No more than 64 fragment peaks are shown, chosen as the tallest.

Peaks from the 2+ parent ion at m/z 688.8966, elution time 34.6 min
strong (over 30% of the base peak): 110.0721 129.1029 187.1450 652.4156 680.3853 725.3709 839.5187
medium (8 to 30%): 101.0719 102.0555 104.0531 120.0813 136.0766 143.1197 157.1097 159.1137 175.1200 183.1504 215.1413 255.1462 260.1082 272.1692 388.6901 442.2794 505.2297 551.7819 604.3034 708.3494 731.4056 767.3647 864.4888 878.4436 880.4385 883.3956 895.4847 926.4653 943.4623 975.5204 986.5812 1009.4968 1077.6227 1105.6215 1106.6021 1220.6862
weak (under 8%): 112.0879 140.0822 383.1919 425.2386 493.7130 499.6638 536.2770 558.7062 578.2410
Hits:
#1 RGWLPDGLPLPR (confidence 99%)
Calculated monoisotopic mass: 1375.7725 Da
Precursor error: +4.5 ppm
Share of listed intensity explained: 45%
Bond coverage: 6 of 11
From protein: ABC transporter ATP-binding protein (SAMN02745219_01112, A0A1M6E5T2)
Measured neutral mass: 1375.779 Da
Order not shown by the fragments: G2-L4, P5-D6, G7-L8, P9-L10
Peak identities: 652.4156 (y6) | 725.3709 (b6) | 680.3853 (prec-NH3++) | 255.1462 (y2-NH3) | 1105.6215 (b10) | 175.1200 (y1) | 864.4888 (y8) | 895.4847 (b8) | 1220.6862 (y11) | 272.1692 (y2) | 1077.6227 (a10) | 157.1097 (y1-H2O) | 878.4436 (b8-NH3) | 708.3494 (b6-NH3) | 975.5204 (b9-NH3) | 112.0879 (imm R-NH3) | 383.1919 (b7-NH3++)

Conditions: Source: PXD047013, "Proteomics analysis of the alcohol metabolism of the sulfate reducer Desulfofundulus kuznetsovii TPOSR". Organism: Desulfofundulus sp. TPOSR. Conditions of this sample: strain: TPOSR (DSM 110707); genome: GCF_011393055.1; material: cells; treatment: lactate (20 mM) as electron donor; time: mid-exponential phase. The digest was prepared with trypsin. Precursors were fragmented using HCD; instrument: Orbitrap Exploris 480.